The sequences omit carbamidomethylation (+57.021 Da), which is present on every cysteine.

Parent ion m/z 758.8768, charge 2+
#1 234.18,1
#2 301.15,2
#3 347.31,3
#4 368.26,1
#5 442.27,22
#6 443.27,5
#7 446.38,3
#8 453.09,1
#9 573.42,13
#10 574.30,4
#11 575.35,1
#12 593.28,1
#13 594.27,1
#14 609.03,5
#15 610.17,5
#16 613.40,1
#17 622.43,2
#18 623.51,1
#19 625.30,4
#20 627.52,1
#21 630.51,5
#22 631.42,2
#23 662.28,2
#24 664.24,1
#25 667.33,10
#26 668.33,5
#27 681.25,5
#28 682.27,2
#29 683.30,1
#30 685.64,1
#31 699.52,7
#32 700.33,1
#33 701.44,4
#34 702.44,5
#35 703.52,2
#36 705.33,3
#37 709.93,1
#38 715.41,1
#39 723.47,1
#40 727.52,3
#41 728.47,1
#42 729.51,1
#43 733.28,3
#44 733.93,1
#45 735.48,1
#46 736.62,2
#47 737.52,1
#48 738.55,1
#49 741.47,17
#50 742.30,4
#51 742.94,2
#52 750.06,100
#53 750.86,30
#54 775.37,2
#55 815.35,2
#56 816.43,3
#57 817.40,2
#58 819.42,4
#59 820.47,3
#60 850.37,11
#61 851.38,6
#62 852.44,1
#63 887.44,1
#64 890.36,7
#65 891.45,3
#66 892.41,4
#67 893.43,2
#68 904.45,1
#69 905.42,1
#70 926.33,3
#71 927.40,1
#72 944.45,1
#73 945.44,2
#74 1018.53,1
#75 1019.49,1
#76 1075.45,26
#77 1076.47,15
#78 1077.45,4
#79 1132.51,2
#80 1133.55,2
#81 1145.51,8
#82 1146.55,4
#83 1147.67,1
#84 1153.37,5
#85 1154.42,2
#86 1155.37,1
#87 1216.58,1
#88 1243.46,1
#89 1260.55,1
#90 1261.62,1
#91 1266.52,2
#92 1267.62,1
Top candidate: QQQNQANMQVLSK
Estimated confidence: confident
Share of listed intensity explained: 34%
Bonds covered: 6 of 12
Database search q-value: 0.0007
Observed mass: 1515.739 Da
Order taken from the database: N4-Q5, M8-Q9, L11-K13
Assigned peaks: 750.06 -> parent-H2O^2, 890.36 -> y8, 610.17 -> b5-NH3, 681.25 -> b6-NH3, 1153.37 -> b10-NH3, 819.42 -> y7, 347.31 -> y3, 891.45 -> y8 isotope, 446.38 -> y4, 926.33 -> b8-NH3, 705.33 -> y6, 820.47 -> y7 isotope, 682.27 -> b6-NH3 isotope, 1132.51 -> y10, 1154.42 -> b10-NH3 isotope, 1133.55 -> y10 isotope, 927.40 -> b8-NH3 isotope

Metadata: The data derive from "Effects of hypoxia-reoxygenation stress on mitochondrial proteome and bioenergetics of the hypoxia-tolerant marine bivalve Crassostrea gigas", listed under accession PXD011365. This sample is of Magallana gigas origin. Conditions of this sample: material: gill mitochondria; extract: phosphoprotein-enriched mitochondrial proteins. The peptides result from digestion with trypsin. Expect fragment mass errors of up to 0.5 m/z.